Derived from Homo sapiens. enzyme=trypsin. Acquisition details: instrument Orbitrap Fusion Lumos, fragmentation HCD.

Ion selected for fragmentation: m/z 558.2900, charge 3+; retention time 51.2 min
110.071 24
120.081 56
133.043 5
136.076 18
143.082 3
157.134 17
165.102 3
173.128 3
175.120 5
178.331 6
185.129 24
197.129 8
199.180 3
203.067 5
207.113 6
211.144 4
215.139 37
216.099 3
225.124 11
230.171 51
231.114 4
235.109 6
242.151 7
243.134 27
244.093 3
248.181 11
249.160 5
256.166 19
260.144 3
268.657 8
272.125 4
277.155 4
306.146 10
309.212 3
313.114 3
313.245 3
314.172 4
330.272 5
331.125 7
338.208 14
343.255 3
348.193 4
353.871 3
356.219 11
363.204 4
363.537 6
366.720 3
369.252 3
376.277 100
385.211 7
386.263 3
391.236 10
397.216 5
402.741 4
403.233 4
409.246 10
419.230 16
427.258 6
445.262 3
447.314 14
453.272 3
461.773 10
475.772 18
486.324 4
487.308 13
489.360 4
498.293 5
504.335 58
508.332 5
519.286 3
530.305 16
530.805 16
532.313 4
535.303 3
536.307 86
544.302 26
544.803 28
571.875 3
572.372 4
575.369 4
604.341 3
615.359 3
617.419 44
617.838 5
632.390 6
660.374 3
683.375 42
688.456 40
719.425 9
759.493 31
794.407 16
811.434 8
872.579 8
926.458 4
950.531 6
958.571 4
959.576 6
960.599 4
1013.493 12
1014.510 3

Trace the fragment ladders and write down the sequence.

Taking the precursor at m/z 558.2900 with its charge of 3+, we get a neutral mass of 1671.848 Da.

y series | from C-terminus | start H2O + H+ (19.018):
y1 376.277: +357.259 = K(+229.16)
y2 536.307: +160.030 = C(+57.02)
y3 683.375: +147.068 = F
y4 811.434: +128.059 = Q
y5 926.458: +115.024 = D
y6 1013.493: +87.035 = S
What is left from the last y ion to MH+: 659.36 = residues not identified by this step

Beginning at a proton (1.007), read the b ions from the N-terminus:
b2 185.129: +184.122 = maybe A + L/I; order not shown
b3 256.166: +71.037 = A
b4 419.230: +163.064 = Y
b5 532.313: +113.083 = L/I
b6 660.374: +128.061 = Q

Combined: [184.122]AYLQSDQFC[+57.0215]K[+229.1629]. These steps give only the mass of each gap. Read L as L or I.

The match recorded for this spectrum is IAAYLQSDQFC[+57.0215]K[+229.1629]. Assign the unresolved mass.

IA weighs 184.121, for the gap of 184.122.
The whole peptide comes to 1671.849 Da, against 1671.848 measured.

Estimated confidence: 0.99
Explained peaks: 376.277 -> y1, 536.307 -> y2, 268.657 -> y2^2+, 683.375 -> y3, 811.434 -> y4, 926.458 -> y5, 1013.493 -> y6, 185.129 -> b2, 256.166 -> b3, 419.230 -> b4, 532.313 -> b5, 660.374 -> b6, 519.286 -> y2-17, 260.144 -> y2-17^2+, 794.407 -> y4-17, 157.134 -> a2, 391.236 -> a4, 306.146 -> AAY internal, 313.114 -> QSD-18 internal, 331.125 -> QSD internal, 348.193 -> AYL internal, 120.081 -> immonium F, 133.043 -> immonium C(cam), 136.076 -> immonium Y, 230.171 -> whole tag